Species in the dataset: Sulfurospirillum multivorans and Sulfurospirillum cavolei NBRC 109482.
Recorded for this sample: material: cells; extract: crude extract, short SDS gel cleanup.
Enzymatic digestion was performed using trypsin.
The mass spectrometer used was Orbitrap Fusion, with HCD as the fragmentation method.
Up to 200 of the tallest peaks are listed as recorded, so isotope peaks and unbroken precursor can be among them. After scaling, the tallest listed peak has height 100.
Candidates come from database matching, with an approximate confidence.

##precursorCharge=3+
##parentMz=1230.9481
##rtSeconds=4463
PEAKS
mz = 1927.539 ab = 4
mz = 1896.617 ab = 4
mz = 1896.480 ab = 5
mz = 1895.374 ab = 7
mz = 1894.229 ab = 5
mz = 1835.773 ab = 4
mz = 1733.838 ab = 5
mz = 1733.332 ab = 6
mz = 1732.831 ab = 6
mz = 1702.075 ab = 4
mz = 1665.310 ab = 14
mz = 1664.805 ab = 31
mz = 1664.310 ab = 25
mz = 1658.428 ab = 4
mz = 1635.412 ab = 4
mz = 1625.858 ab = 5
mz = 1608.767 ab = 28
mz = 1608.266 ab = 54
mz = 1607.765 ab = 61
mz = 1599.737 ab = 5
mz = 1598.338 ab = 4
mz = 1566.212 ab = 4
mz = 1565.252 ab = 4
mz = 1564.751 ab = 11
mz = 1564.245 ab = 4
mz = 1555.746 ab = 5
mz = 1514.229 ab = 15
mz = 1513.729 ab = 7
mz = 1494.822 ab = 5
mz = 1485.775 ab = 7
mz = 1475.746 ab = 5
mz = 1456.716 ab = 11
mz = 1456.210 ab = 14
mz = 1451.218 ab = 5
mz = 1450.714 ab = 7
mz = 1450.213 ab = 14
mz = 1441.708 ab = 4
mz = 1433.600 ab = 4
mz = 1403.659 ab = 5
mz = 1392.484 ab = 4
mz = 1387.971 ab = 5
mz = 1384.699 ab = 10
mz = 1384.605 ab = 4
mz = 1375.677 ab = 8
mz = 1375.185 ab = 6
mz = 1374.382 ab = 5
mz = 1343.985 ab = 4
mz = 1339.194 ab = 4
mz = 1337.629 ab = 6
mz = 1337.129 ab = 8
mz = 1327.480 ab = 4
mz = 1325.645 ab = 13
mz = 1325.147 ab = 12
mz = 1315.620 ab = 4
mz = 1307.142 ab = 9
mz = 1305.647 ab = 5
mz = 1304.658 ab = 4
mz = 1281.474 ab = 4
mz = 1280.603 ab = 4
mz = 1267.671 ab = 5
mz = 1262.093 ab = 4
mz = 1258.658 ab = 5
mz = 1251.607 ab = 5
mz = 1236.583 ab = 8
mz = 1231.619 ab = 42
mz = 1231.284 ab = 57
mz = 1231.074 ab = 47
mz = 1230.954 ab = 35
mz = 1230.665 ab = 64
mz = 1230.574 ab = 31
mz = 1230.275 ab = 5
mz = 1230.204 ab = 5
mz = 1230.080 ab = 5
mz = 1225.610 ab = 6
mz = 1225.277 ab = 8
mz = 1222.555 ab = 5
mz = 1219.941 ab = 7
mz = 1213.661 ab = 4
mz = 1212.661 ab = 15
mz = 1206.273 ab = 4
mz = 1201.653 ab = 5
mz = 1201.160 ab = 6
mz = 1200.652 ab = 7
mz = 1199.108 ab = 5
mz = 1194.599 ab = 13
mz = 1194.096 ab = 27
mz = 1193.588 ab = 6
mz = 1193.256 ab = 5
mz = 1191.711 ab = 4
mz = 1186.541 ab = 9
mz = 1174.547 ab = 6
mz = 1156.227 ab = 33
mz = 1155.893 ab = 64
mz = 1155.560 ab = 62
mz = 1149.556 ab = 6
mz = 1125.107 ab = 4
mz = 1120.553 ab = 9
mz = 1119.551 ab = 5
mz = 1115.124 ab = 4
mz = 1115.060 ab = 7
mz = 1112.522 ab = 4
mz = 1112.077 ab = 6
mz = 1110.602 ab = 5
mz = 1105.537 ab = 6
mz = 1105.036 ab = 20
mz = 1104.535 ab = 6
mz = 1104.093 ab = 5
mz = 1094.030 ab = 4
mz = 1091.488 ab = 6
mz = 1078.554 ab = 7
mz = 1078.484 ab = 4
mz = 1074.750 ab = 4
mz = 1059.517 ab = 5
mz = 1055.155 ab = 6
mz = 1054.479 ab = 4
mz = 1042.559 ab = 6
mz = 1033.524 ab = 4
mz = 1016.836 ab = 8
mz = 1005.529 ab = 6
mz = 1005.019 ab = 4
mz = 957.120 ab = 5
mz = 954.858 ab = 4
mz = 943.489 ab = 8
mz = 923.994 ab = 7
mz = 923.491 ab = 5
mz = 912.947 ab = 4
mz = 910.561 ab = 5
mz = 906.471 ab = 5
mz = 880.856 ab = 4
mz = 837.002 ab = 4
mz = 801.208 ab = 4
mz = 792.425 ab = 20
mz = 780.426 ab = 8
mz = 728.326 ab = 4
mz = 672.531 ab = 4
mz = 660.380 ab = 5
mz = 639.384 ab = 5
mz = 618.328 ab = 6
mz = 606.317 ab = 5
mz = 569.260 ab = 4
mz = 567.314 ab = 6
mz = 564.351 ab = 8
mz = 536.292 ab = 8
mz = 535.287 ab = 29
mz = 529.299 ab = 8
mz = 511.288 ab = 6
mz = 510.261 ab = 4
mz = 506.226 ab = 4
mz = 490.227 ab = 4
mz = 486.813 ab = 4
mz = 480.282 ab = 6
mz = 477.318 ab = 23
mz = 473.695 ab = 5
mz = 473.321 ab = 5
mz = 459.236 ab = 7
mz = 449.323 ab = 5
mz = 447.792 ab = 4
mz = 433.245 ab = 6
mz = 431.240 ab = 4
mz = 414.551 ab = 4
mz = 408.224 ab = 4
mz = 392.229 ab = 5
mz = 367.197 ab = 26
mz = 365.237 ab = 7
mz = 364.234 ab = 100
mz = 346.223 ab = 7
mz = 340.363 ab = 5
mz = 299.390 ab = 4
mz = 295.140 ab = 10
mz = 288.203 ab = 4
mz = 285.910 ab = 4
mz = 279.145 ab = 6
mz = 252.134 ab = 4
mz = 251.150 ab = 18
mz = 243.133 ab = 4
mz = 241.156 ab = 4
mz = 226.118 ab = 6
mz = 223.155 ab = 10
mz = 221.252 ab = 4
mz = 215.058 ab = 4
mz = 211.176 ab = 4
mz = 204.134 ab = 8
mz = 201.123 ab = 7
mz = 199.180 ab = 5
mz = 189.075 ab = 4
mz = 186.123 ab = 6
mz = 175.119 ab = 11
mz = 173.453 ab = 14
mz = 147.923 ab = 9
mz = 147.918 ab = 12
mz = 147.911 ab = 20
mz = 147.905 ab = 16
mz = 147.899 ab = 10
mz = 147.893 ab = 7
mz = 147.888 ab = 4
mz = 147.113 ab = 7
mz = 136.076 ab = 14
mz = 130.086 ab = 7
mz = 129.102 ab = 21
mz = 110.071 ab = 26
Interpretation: LIHISTDYVFDGTIYRPYLETDATNPQSIYGK (prob. 0.99)
Modifications: none
Elemental formula: C169H252N40O53
Calculated mass: 3689.8253 Da
Precursor mass error: -0.8 ppm
Share of listed intensity explained: 55%
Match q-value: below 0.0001
Protein: dTDP-4-dehydrorhamnose reductase (rfbD, A0AA86AMY1)
Residues: 97-128
Taxon: Sulfurospirillum multivorans
Interpreted peaks: H immonium 110.071, y1-18 129.102, y1-17 130.086, Y immonium 136.076, y1 147.113, y2-18 186.123, a2 199.180, internal IS 201.123, y2 204.134, internal IH-28 223.155, internal PQ 226.118, internal LE 243.133, internal IH 251.150, b3-18 346.223, b3 364.234, b3 M+1 365.237, y3 367.197, a4 449.323, b4 477.318, y4 480.282, b5 564.351, y5 567.314, b7 780.426, y7 792.425, y8 906.471, b8 943.489, b9 1042.559, y10 1078.554, y19^2 1115.060, y30^3 1155.560, y30^3 M+1 1155.893, y30^3 M+2 1156.227, y31^3 1193.256, y31^3 M+1 1193.588, y21^2 1194.096, y21^2 M+1 1194.599, b20^2 1199.108, parent-17^3 1225.277, parent-17^3 M+1 1225.610, parent^3 1230.954, parent^3 M+1 1231.284, parent^3 M+2 1231.619, y22^2 1251.607, b11 1304.658, b22^2 1307.142, y23^2 1325.147, y23^2 M+1 1325.645, b25-17^2 1441.708, b25^2 1450.213, b25^2 M+1 1450.714, b25^2 M+2 1451.218, y25^2 1456.210, y25^2 M+1 1456.716, y26^2 1513.729, y26^2 M+1 1514.229, y27-17^2 1555.746, y27^2 1564.245, y27^2 M+1 1564.751, y27^2 M+2 1565.252, y28^2 1607.765, y28^2 M+1 1608.266, y28^2 M+2 1608.767, y29^2 1664.310, y29^2 M+1 1664.805, y29^2 M+2 1665.310, y30^2 1732.831, y30^2 M+1 1733.332, y30^2 M+2 1733.838